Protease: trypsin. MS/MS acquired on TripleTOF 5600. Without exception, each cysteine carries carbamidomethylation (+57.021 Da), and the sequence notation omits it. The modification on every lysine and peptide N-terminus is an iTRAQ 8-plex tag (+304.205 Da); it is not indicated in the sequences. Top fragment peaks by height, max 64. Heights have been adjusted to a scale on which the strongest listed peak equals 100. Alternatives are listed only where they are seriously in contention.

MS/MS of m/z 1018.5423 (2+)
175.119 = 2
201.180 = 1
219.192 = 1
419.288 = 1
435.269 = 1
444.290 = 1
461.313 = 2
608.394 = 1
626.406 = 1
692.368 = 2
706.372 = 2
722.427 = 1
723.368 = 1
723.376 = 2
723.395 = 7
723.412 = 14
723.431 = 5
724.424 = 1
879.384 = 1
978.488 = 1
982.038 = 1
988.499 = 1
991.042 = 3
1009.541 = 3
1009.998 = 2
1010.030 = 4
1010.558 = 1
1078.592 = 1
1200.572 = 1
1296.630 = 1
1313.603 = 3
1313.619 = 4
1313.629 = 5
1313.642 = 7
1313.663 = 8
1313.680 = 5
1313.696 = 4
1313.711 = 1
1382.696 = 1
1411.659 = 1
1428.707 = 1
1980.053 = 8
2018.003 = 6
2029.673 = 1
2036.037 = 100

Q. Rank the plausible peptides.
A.
1) RFN[+0.9840]LAGNHEQEFLR [0.99]

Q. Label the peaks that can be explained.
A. b3 (723.41) | y11 (1313.66) | precursor-NH3++ (1010.03) | precursor-H2O++ (1009.54) | y5 (692.37) | b1 (461.31) | y1 (175.12) | b3-NH3 (706.37) | b2 (608.39) | y11-NH3 (1296.63) | y10 (1200.57) | y3 (435.27) | y12-NH3 (1411.66) | y12 (1428.71) | b7 (1078.59)

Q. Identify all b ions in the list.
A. b1, b2, b3 and b7.

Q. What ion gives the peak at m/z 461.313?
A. That peak, m/z 461.313, is b1: the first residue (R), charge 1+.